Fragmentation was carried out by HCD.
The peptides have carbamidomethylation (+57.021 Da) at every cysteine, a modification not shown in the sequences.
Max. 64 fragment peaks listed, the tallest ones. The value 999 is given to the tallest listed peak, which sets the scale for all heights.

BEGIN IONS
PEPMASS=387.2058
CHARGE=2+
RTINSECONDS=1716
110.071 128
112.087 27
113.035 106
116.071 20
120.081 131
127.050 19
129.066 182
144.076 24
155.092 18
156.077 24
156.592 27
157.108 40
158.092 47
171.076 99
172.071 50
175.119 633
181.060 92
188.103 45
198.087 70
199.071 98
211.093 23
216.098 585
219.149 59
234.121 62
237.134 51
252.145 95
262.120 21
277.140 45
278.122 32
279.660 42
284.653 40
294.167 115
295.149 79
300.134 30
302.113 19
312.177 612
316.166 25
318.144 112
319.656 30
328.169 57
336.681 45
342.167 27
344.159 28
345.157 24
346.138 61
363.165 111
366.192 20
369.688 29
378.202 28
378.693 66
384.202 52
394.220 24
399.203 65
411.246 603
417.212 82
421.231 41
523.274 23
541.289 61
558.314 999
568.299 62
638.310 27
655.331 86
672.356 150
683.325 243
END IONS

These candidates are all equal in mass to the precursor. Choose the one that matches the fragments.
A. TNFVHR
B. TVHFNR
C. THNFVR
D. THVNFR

A (TNFVHR). Ion types: b and y; matched: 9 for A, 3 for B, 3 for C and 3 for D.

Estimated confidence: very high, 99%
Marked peaks: {"110.071": "imm. H", "112.087": "imm. R-17", "120.081": "imm. F", "157.108": "y1-18", "158.092": "y1-17", "175.119": "y1", "188.103": "a2", "198.087": "b2-18", "199.071": "b2-17", "216.098": "b2", "234.121": "internal-NF-28", "237.134": "internal-VH", "262.120": "internal-NF", "279.660": "y4^2", "294.167": "y2-18", "295.149": "y2-17", "312.177": "y2", "328.169": "y5-17^2", "336.681": "y5^2", "345.157": "b3-18", "346.138": "b3-17", "363.165": "b3", "378.202": "p-18^2", "378.693": "p-17^2", "384.202": "internal-FVH", "394.220": "y3-17", "411.246": "y3", "541.289": "y4-17", "558.314": "y4", "655.331": "y5-17", "672.356": "y5"}